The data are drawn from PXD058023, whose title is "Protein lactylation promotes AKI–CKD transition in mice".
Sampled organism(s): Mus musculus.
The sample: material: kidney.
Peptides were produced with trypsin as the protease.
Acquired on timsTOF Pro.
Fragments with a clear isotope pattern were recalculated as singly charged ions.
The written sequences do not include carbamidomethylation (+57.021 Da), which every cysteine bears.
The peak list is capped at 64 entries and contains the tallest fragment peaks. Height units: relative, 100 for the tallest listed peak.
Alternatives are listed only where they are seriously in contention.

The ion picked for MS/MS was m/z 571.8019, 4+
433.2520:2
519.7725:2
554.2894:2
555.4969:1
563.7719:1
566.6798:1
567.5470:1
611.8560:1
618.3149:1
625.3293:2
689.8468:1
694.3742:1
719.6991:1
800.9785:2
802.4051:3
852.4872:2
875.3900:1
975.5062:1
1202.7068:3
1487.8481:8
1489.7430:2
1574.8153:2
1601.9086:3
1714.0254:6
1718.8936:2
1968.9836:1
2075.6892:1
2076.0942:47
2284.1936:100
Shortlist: no confident match
Precursor neutral mass: 2283.178 Da